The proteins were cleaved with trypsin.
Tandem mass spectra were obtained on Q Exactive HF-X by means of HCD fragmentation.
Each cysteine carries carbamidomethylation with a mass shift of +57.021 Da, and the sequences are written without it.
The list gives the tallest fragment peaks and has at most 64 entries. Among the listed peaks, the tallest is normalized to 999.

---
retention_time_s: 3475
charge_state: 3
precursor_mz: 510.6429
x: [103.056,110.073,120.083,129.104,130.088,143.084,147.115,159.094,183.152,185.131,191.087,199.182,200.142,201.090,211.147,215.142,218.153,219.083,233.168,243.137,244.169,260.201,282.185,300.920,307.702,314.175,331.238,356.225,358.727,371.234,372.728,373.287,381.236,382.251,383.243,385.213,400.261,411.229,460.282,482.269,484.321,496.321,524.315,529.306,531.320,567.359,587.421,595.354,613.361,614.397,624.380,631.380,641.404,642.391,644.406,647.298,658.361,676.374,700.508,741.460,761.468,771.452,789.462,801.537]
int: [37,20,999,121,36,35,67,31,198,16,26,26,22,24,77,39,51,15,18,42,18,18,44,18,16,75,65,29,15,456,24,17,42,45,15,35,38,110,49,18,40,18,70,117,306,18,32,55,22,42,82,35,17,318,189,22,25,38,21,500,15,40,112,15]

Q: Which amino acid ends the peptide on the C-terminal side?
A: Lysine (K)

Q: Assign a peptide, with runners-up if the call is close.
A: GTKLELFPIAELAK
P(correct): 99%

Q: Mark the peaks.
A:
147.115  y1
218.153  y2
331.238  y3
460.282  y4
531.320  y5
644.406  y6
741.460  y7
371.234  y7++
400.261  b4
529.306  b5
642.391  b6
789.462  b7
129.104  y1-H2O
130.088  y1-NH3
200.142  y2-H2O
382.251  b4-H2O
624.380  b6-H2O
771.452  b7-H2O
614.397  a6
761.468  a7
183.152  int. PI-CO
185.131  int. IA
201.090  int. AE
211.147  int. PI
215.142  int. LE-CO
243.137  int. LE
282.185  int. PIA
314.175  int. IAE
356.225  int. LEL
385.213  int. AELA
411.229  int. PIAE
484.321  int. KLEL
524.315  int. PIAEL
595.354  int. PIAELA
120.083  F immonium

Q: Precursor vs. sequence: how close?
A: Theoretical m/z 510.6361; mass error +13.3 ppm.